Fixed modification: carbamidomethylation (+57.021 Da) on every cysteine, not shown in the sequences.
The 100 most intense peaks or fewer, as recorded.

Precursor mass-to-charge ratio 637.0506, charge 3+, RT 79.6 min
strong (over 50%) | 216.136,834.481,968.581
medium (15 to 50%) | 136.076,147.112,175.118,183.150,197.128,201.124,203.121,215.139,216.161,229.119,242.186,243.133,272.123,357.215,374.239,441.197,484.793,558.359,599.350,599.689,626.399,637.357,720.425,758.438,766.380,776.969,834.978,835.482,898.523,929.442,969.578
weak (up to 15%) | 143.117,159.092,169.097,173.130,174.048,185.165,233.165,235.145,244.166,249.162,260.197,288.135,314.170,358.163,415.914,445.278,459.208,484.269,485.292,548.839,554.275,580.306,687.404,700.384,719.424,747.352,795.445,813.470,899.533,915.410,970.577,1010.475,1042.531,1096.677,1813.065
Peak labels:
- 147.112: y1
- 197.128: internal TL-18
- 201.124: internal DL-28
- 215.139: internal TL
- 229.119: internal DL
- 242.186: b2
- 243.133: internal LE
- 260.197: y2
- 314.170: internal LAE
- 357.215: b3
- 358.163: internal DLE
- 374.239: y3
- 445.278: y4
- 459.208: internal DLET
- 484.793: y9^2
- 485.292: y9^2 isotope
- 548.839: y10^2
- 558.359: y5
- 687.404: y6
- 700.384: b6
- 720.425: y13^2
- 758.438: y7
- 776.969: y14^2
- 813.470: b7
- 834.481: y15^2
- 834.978: y15^2 isotope
- 835.482: y15^2 2nd isotope
- 898.523: y16^2
- 968.581: y9
- 969.578: y9 isotope
- 970.577: y9 2nd isotope
- 1096.677: y10
Top candidate: IKDLETLKPLAELANLK
Match confidence: 99%
Next best: none
PTMs: none
Elemental formula: C87H153N21O26
Precursor mass error: +0.2 ppm
Intensity explained: 53%
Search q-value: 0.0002
Neutral mass: 1908.130 Da

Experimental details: Proteolysis: trypsin. The measurements used Q Exactive HF-X as the mass spectrometer and HCD for fragmentation.